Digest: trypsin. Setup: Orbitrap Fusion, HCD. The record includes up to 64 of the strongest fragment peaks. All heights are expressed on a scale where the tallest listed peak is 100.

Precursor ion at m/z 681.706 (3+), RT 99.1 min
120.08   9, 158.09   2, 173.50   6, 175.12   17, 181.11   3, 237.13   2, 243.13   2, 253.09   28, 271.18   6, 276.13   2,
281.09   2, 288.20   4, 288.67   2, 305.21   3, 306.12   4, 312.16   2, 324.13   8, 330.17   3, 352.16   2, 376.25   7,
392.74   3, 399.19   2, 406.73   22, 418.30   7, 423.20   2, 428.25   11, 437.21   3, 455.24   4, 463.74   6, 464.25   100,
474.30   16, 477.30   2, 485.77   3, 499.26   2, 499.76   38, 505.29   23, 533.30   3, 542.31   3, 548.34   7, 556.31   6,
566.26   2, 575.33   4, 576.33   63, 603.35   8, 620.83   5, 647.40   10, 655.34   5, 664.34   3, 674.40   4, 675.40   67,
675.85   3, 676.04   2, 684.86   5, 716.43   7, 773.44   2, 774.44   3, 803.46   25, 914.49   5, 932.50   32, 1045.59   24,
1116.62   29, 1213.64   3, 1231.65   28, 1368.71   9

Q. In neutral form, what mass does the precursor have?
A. Applying (m/z − 1.00728) × 3 yields 2042.096 Da.

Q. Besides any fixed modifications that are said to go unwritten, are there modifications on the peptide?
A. Yes, the peptide is modified: a TMTpro tag on the N-terminus.

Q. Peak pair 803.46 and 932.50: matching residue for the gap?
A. Subtraction gives 129.04, which matches the residue mass of glutamate (E) (129.04).

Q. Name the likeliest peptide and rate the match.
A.
  (tmtpro)-AEAVHDALESLESVLR 0.99

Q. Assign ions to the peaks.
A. 158.09: y1-NH3; 175.12: y1; 237.13: internal VH; 243.13: internal LE; 253.09: internal HD; 271.18: y2-NH3; 288.20: y2; 305.21: whole tag; 312.16: internal LES-H2O; 324.13: internal HDA; 330.17: internal LES; 352.16: internal VHD; 376.25: b1; 406.73: b5 2+; 423.20: internal AVHD; 437.21: internal EAVH; 455.24: b6-H2O 2+; 464.25: b6 2+; 474.30: y4; 477.30: a2; 499.76: b7 2+; 505.29: b2; 548.34: a3; 556.31: b8 2+; 576.33: b3; 603.35: y5; 620.83: b9 2+; 647.40: a4; 655.34: b10-H2O 2+; 664.34: b10 2+; 675.40: b4; 675.85: y12-H2O 2+; 676.04: parent-NH3 3+; 684.86: y12 2+; 716.43: y6; 803.46: y7; 914.49: y8-H2O; 932.50: y8; 1045.59: y9; 1116.62: y10; 1213.64: y11-H2O; 1231.65: y11; 1368.71: y12

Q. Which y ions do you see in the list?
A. y1, y2, y4, y5, y6, y7, y8, y9, y10, y11 and y12.

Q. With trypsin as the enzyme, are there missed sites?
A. There are none.